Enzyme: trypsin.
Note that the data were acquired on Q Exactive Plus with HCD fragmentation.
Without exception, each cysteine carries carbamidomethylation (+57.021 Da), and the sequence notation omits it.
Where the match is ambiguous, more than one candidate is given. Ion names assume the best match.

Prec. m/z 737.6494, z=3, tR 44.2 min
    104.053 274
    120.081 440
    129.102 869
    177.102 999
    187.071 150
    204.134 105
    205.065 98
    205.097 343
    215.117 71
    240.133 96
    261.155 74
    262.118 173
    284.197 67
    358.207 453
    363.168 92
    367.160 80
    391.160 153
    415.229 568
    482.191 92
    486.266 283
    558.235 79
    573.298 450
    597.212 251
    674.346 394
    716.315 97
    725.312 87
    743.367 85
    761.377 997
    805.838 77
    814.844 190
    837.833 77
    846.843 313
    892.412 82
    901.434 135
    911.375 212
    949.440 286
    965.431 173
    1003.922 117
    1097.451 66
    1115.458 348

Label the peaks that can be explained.
204.13 → y2 +GK
261.16 → y3 +G
358.21 → y4 +P
415.23 → y5 +G
486.27 → y6 +A
573.30 → y7 +S
674.35 → y8 +T
761.38 → y9 +S
892.41 → y10 +M
949.44 → y11 +G
846.84 → y18++
1003.92 → y21++ +GEK
205.10 → b2 +GF
262.12 → b3 +G
391.16 → b4 +E
1115.46 → b11
558.24 → b11++
129.10 → y1-H2O
743.37 → y9-H2O
814.84 → y18-CH4SO++
837.83 → y18-H2O++
1097.45 → b11-H2O
177.10 → a2
363.17 → a4
716.32 → p-CH4SO+++
187.07 → internal GE
205.07 → internal M[Oxidation]G
367.16 → internal PPGD
482.19 → internal PPGDD
597.21 → internal PPGDDD
104.05 → Imm-M
120.08 → Imm-F

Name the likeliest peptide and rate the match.
GFGEKPPGDDDM[Oxidation]GMSTSAGPGGK (0.90); else GFGEKPPGDDDMGM[Oxidation]STSAGPGGK (0.10)
The doubt is over which residue is modified.

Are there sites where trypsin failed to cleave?
Zero.

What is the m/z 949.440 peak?
mz=949.440; ion=y11; description=the last 11 residues (GMSTSAGPGGK), charge 1+

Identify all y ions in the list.
y2, y3, y4, y5, y6, y7, y8, y9, y10, y11, y18 and y21.